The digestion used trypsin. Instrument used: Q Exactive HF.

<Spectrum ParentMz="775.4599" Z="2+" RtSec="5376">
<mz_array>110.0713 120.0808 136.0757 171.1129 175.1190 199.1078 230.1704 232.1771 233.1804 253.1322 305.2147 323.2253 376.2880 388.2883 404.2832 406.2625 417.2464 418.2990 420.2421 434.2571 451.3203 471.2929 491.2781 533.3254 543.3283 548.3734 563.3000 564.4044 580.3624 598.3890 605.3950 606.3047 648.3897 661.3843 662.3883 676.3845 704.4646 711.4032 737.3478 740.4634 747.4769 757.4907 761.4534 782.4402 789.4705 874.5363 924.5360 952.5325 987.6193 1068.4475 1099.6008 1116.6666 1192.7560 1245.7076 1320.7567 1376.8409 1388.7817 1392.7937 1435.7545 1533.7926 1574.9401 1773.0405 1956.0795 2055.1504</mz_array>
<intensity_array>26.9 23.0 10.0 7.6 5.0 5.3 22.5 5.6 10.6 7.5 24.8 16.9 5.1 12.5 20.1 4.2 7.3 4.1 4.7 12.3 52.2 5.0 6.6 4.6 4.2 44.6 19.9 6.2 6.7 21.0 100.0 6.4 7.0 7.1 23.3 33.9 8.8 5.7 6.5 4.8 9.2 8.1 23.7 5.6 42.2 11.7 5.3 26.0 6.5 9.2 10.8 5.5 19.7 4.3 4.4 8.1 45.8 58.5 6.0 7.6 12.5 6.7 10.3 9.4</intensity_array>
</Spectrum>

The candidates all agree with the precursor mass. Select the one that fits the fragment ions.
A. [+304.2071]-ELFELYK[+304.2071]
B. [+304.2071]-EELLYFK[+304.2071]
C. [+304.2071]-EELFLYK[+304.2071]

Final answer: B, [+304.2071]-EELLYFK[+304.2071].

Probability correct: 99%
Ions assigned: {"120.0808": "imm F", "136.0757": "imm Y", "305.2147": "intact tag", "406.2625": "a1", "434.2571": "b1", "451.3203": "y1", "563.3000": "b2", "598.3890": "y2", "648.3897": "a3", "676.3845": "b3", "761.4534": "y3", "789.4705": "b4", "874.5363": "y4", "924.5360": "a5", "952.5325": "b5", "987.6193": "y5", "1099.6008": "b6", "1116.6666": "y6"}